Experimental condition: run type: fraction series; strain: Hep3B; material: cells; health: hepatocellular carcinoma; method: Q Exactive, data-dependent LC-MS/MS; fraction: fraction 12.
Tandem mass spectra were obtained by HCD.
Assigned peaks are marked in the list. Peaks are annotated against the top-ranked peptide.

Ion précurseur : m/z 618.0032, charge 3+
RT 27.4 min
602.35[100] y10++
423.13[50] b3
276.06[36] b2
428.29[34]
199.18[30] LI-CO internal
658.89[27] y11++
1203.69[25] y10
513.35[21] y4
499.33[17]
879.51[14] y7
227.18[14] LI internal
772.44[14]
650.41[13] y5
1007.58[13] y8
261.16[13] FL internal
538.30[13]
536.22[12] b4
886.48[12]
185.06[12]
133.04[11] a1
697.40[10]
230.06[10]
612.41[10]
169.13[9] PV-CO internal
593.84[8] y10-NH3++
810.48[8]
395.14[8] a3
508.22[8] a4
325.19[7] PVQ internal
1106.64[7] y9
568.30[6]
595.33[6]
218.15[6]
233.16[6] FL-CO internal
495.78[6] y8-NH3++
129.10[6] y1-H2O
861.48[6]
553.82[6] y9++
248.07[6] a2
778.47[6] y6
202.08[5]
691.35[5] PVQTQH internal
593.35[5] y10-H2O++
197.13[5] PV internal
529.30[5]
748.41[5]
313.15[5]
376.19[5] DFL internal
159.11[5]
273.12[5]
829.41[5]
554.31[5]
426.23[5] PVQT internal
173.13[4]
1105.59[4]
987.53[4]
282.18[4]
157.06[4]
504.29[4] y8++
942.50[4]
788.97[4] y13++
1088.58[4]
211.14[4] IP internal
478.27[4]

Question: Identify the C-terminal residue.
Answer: Lysine, i.e. K.

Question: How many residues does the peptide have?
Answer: It has 15 residues.

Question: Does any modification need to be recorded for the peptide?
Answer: Modified: yes (carbamidomethylation on C1).

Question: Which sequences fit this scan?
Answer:
* C(cam)DFLIPVQTQHPIRK - very strong

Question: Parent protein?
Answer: Glucose-6-phosphate isomerase (GPI, P06744), residues 404 to 418.

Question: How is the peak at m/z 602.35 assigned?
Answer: The peak at m/z 602.35 belongs to y10++, i.e. the last 10 residues (PVQTQHPIRK), charge 2+.